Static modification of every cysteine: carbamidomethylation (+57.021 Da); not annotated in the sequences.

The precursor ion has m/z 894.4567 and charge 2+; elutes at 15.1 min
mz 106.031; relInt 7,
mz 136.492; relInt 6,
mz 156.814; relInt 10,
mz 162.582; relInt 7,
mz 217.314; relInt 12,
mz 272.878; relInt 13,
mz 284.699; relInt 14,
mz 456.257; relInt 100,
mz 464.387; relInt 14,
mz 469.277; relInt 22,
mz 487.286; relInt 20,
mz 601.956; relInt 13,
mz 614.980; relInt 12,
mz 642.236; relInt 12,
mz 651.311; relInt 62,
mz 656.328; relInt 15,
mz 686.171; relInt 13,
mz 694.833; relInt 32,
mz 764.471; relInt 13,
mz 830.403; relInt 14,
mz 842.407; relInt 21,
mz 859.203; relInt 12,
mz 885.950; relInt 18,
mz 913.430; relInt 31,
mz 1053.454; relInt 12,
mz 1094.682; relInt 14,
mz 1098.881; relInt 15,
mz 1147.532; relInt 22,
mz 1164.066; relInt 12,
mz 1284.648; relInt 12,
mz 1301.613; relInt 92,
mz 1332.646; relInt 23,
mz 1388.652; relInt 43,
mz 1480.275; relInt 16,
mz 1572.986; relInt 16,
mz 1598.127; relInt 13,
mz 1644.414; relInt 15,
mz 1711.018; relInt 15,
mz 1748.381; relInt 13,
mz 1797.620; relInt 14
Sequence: KATVSPGPHAGEAEPPSR
Confidence: very likely
Modified residues: none; Formula: C76H122N24O26; Calculated monoisotopic mass: 1786.8962 Da; Backbone bonds with an ion: 8 of 17; Order not shown by the fragments: A2-V4, P6-G7, P8-H9, G11-E12, A13-E14, P15-R18
Fragment matches: 456.257 (y4+), 469.277 (b5-H2O+), 487.286 (b5+), 651.311 (y13++), 656.328 (y6+), 694.833 (y14++), 830.403 (y17++), 842.407 (y8+), 885.950 (prec-NH3++), 913.430 (y9+), 1147.532 (y11+), 1301.613 (y13+), 1332.646 (b14+), 1388.652 (y14+)

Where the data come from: Recorded for this sample: run type: standard. Spectra were acquired by HCD fragmentation. Source: synthetic peptides.